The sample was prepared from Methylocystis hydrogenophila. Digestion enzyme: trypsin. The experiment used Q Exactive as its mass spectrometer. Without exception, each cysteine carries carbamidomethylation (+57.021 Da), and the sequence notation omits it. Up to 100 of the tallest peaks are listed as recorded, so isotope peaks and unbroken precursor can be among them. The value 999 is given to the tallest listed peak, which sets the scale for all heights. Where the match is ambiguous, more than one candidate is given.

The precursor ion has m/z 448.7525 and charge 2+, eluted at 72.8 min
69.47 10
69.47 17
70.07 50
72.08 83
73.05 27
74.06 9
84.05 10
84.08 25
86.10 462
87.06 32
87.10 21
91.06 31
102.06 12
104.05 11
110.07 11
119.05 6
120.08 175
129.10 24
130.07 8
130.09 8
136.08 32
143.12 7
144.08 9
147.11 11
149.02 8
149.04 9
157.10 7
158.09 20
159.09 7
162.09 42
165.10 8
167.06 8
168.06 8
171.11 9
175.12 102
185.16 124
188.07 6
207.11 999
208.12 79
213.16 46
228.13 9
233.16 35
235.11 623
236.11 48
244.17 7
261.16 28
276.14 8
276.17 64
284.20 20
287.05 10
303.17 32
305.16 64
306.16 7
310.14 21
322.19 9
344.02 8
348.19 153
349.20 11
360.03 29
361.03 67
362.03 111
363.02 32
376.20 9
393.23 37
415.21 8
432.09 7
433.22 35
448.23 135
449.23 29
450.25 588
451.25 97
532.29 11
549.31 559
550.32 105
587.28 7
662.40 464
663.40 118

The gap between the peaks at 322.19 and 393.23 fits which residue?
A gap of 71.04 fits alanine (A), residue mass 71.04.

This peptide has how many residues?
Peptide length = 8 residues.

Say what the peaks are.
175.12  y1 +R
322.19  y2 +F
393.23  y3 +A
549.31  y5 +VG
662.40  y6 +L
235.11  b2 +SF
348.19  b3 +L
158.09  y1-17
305.16  y2-17
376.20  y3-17
433.22  y4-17
532.29  y5-17
207.11  a2
129.10  internal VG-28
157.10  internal VG
185.16  internal LV-28
213.16  internal LV
228.13  internal VGA
233.16  internal FL-28
261.16  internal FL
72.08  V immonium
86.10  L/I immonium
120.08  F immonium
87.10  L/I immonium 13C
208.12  a2 13C
236.11  b2 13C
306.16  y2-17 13C
349.20  b3 13C
550.32  y5 13C
663.40  y6 13C

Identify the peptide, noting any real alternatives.
1. SFLVGAFR | 0.90